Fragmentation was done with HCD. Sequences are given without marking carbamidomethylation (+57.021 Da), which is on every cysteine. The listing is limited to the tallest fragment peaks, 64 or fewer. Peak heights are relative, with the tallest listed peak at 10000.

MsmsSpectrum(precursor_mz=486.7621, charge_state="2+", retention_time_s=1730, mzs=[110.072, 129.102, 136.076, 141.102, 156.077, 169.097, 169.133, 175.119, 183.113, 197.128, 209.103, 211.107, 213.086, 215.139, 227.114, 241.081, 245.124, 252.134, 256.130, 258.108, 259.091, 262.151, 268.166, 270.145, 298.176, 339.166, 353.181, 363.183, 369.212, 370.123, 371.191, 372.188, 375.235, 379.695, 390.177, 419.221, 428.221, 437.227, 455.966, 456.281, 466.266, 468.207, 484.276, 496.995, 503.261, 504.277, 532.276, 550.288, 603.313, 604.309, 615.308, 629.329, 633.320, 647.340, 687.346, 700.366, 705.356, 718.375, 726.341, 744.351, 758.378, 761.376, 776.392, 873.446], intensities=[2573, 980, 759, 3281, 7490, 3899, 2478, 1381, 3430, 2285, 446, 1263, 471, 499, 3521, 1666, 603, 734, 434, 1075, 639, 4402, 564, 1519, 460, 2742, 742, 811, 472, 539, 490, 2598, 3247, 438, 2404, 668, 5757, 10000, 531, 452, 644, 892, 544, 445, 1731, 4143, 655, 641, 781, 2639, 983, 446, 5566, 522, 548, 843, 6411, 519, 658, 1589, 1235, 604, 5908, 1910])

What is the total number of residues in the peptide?
9 residues in total.

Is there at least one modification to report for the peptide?
Modifications to report: none.

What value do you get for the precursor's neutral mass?
Evaluating 2 × (m/z − 1.00728) gives 971.510 Da.

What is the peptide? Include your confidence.
VPATTLYAH [near certain, 99%]

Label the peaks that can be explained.
110.07: imm. H, 136.08: imm. Y, 141.10: PA-CO internal, 156.08: y1, 169.10: PA internal, 169.13: a2, 197.13: b2, 209.10: y2-H2O, 215.14: TL internal, 227.11: y2, 252.13: y4++, 268.17: b3, 270.15: PAT internal, 353.18: y6++, 369.21: b4, 371.19: PATT internal, 379.70: y7-H2O++, 390.18: y3, 428.22: y8-H2O++, 437.23: y8++, 484.28: PATTL internal, 503.26: y4, 604.31: y5, 647.34: PATTLY internal, 687.35: y6-H2O, 705.36: y6, 758.38: y7-H2O, 776.39: y7, 873.45: y8

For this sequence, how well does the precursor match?
m/z calculated: 486.7611. Resulting error: +2.1 ppm.